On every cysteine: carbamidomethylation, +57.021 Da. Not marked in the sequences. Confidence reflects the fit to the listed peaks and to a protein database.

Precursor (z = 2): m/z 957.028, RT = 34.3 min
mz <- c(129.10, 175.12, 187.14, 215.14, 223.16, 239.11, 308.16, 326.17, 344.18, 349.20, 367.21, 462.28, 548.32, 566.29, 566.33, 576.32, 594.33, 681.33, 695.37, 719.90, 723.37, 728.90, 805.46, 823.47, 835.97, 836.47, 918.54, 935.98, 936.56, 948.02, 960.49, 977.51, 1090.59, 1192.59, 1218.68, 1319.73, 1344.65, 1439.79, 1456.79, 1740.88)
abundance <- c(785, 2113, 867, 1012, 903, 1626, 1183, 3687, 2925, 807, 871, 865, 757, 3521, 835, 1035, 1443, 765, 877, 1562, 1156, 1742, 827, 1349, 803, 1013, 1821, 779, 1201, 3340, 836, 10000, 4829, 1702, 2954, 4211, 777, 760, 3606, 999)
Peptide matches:
* EITIHTKLPAKDVYER (confidence 99%)
Molecular formula: C86H141N23O26
Calculated monoisotopic mass: 1912.0418 Da
Bonds covered: 10 of 15
Protein: Podocalyxin (PODXL, O00592)
Residues: 412-427
Measured neutral mass: 1912.041 Da
Ion assignments:
| m/z | ion |
|---|---|
| 977.51 | y8 |
| 1090.59 | y9 |
| 1319.73 | y11 |
| 326.17 | b3-H2O |
| 1456.79 | y12 |
| 566.29 | y4 |
| 948.02 | parent-H2O 2+ |
| 1218.68 | y10 |
| 344.18 | b3 |
| 175.12 | y1 |
| 918.54 | b8-H2O |
| 728.90 | y12 2+ |
| 239.11 | int HT |
| 719.90 | y12-H2O 2+ |
| 594.33 | b5 |
| 823.47 | b7 |
| 936.56 | b8 |
| 576.32 | b5-H2O |
| 836.47 | y14 2+ isotope |
| 215.14 | a2 |
| 695.37 | b6 |
| 367.21 | int HTK |
| 960.49 | y8-NH3 |
| 566.33 | a5 |
| 349.20 | int HTK-H2O |
| 835.97 | y14 2+ |
| 681.33 | y5 |

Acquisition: organism=Homo sapiens. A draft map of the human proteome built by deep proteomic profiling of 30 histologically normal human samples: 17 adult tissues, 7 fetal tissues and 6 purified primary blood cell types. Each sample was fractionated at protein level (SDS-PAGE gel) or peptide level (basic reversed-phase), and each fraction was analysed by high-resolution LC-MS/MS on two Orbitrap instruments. The sample: clinical group: histologically normal; time: fetal; material: ovary; extract: basic reversed-phase peptide fractionation; method: basic reversed-phase fractionation, LTQ Orbitrap Elite; fraction: 08. Peptides were produced with trypsin as the protease. Note that fragmentation was by HCD.